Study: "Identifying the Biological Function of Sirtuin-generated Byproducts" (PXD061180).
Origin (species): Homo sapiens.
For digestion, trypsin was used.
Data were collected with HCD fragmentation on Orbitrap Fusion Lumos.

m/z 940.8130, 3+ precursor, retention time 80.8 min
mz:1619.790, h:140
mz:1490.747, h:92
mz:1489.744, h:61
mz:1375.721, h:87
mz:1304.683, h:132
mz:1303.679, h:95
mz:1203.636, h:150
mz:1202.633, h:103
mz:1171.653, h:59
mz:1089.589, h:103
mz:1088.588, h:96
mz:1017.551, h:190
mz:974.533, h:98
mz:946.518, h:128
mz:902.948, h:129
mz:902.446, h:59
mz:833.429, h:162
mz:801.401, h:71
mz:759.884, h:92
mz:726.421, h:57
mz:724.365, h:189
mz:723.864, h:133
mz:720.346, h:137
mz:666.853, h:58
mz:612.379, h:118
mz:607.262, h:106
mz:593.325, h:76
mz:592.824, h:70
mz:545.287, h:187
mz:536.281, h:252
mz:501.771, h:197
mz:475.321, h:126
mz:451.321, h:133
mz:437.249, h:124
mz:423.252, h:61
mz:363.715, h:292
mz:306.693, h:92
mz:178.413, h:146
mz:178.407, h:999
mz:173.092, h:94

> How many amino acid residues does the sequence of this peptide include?
23 residues.

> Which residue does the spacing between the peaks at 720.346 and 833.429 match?
Between the peaks lies a gap of 113.083, matching leucine or isoleucine (L/I), for which the residue mass is 113.084.

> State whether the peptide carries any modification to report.
Yes, report a TMTpro tag on the N-terminus and carbamidomethylation on C19.

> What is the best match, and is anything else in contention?
1. [TMTpro]-GIHNFESIEDATNAALLLC[Carbamidomethyl]NTGR, high

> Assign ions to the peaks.
- 363.715: b4(2+)
- 536.281: b7-H2O(2+)
- 501.771: b6(2+)
- 1017.551: y9
- 724.365: b10(2+) isotope
- 545.287: b7(2+)
- 833.429: y7
- 720.346: y6
- 723.864: b10(2+)
- 1304.683: y12 isotope
- 946.518: y8
- 475.321: b2
- 437.249: b5(2+)
- 612.379: b3
- 607.262: y5
- 1089.589: y10 isotope
- 1088.588: y10
- 1303.679: y12
- 173.092: AT internal
- 306.693: b3(2+)
- 1490.747: y14 isotope
- 593.325: b8-H2O(2+) isotope
- 592.824: b8-H2O(2+)
- 1489.744: y14
- 902.446: b14(2+)
- 726.421: b4

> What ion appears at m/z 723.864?
m/z 723.864 is identified as b10(2+), representing the first 10 residues (GIHNFESIED), charge 2+.

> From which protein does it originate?
Erythroid differentiation-related factor 1 (EDRF1, Q3B7T1), residues 886 to 908.

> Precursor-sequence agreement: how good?
Theory gives m/z 940.8138; the error is then -0.9 ppm.